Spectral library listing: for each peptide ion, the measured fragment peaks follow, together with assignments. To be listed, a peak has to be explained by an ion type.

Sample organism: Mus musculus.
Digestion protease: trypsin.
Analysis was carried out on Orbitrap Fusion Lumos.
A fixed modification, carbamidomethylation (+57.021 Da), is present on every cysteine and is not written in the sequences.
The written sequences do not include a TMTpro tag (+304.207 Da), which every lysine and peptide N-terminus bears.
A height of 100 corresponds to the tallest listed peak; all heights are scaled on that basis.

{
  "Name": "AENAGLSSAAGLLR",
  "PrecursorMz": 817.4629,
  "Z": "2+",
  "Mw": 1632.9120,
  "peakList": [[158.092, 21, "y1-NH3"], [175.118, 100, "y1"], [271.176, 20, "y2-NH3"], [288.202, 11, "y2"], [305.214, 59, "tag ion"], [348.256, 20, "a1"], [376.251, 53, "b1"], [458.307, 9, "y4"], [505.293, 16, "b2"], [619.336, 19, "b3"], [687.415, 10, "y7"], [690.374, 13, "b4"], [747.395, 59, "b5"], [774.444, 10, "y8"], [860.479, 14, "b6"], [944.551, 16, "y10"], [1015.586, 34, "y11"], [1129.629, 56, "y12"]]
}
ID confidence: very strong, 99%

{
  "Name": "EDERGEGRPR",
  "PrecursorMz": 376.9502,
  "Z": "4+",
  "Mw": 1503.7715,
  "peakList": [[112.086, 18, "immonium R-NH3"], [158.092, 20, "y1-NH3"], [175.118, 100, "y1"], [243.150, 35, "y4++"], [255.145, 21, "y2-NH3"], [272.171, 46, "y2"], [305.214, 76, "tag ion"], [434.257, 21, "b1"], [468.266, 10, "y4-NH3"], [470.241, 13, "y8-NH3++"], [527.754, 9, "y9-NH3++"], [549.283, 9, "b2"], [956.499, 29, "y8"]]
}
ID confidence: very strong, 99%

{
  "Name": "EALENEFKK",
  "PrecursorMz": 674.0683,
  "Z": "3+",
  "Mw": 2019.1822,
  "peakList": [[120.080, 39, "immonium F"], [305.214, 77, "tag ion"], [406.261, 22, "a1"], [434.256, 60, "b1"], [451.319, 100, "y1"], [505.293, 44, "b2"], [618.378, 23, "b3"], [747.420, 28, "b4"], [861.462, 22, "b5"], [883.620, 11, "y2"], [990.504, 39, "b6"], [1137.572, 16, "b7"]]
}
ID confidence: very strong, 99%